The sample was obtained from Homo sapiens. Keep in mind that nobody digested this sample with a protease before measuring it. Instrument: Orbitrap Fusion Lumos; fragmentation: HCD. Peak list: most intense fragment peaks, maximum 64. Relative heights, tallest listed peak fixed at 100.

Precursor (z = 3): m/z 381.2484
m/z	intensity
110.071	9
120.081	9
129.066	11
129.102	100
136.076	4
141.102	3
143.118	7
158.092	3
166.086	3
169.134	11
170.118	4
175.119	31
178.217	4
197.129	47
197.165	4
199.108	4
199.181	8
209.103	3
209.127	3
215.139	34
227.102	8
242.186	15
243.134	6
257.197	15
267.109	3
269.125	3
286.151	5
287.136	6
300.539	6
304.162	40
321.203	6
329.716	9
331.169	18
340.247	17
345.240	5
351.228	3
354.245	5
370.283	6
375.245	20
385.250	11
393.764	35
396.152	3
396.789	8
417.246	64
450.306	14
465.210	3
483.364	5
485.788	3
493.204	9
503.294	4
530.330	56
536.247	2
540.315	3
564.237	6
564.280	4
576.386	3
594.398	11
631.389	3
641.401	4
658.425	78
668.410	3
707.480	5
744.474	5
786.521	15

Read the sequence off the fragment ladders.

The 3+ precursor ion, m/z 381.2484, has neutral mass 1140.723 Da.

With water plus a proton (19.018) as the starting point, the y ladder from the C-terminus reads:
y1 175.119: +156.101 = R
y2 304.162: +129.043 = E
y3 417.246: +113.084 = L/I
y4 530.330: +113.084 = L/I
y5 658.425: +128.095 = K
y6 786.521: +128.096 = K
Final y -> MH+: 355.21 = a gap that this step does not resolve

What the steps support is {355.21}KKLLER; they leave the rest open. L = Leu or Ile.

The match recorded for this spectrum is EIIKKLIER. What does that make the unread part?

EII weighs 355.211, for the gap of 355.21.
Calculated mass 1140.723 Da; observed 1140.723 Da.

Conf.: high, 99%
Annotation: 175.119 is y1, 304.162 is y2, 417.246 is y3, 209.127 is y3^2, 530.330 is y4, 658.425 is y5, 329.716 is y5^2, 786.521 is y6, 393.764 is y6^2, 450.306 is y7^2, 300.539 is y7^3, 243.134 is b2, 158.092 is y1-NH3, 286.151 is y2-H2O, 287.136 is y2-NH3, 641.401 is y5-NH3, 321.203 is y5-NH3^2, 385.250 is y6-NH3^2, 594.398 is b5-H2O, 707.480 is b6-H2O, 354.245 is b6-H2O^2, 215.139 is a2, 375.245 is p-H2O^3, 242.186 is internal IK, 257.197 is internal KK, 370.283 is internal IKK, 483.364 is internal IIKK